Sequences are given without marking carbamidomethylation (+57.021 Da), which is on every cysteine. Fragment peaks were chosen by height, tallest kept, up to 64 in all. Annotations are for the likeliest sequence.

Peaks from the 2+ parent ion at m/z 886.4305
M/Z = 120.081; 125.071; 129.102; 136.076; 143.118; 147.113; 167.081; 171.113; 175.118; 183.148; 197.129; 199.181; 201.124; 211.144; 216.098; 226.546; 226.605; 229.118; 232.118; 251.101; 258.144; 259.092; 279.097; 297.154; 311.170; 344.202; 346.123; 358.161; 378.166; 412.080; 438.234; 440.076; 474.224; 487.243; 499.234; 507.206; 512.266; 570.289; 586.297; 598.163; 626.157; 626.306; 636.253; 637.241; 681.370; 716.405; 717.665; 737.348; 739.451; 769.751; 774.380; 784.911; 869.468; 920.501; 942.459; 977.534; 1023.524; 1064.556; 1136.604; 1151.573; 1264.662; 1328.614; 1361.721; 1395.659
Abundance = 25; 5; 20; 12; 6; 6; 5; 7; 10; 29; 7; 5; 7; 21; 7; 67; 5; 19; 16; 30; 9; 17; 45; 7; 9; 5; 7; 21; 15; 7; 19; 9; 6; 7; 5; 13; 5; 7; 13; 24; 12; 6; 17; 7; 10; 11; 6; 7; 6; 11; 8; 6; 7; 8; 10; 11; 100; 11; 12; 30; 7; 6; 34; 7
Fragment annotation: 147.113 y1, 438.234 y4, 1023.524 y9, 512.266 y9^2+, 1136.604 y10, 279.097 b2, 378.166 b3, 507.206 b4, 636.253 b5, 129.102 y1-18, 251.101 a2, 358.161 VEE internal, 586.297 PFQNV internal, 120.081 immonium F, 136.076 immonium Y
Best hit: DYVEEIPFQNVFGSK
Conf.: 0.99
Other contenders: none
Molecular formula: C82H118N18O26
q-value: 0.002
Protein: Diguanylate cyclase (GGDEF) domain-containing protein (Ferpe_0784, H9UBK8)
Residues: 196-210
Protein's organism: Fervidobacterium pennivorans
Stretches of unproven order: D1-Y2, P7-V11, F12-S14

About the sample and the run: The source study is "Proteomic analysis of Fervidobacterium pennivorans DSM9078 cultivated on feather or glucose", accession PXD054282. The sample material stems from Fervidobacterium pennivorans DSM 9078. Recorded for this sample: strain: DSM 9078; genome: CP003260. Proteins were proteolysed with trypsin. Mass spectrometer: Orbitrap Exploris 480.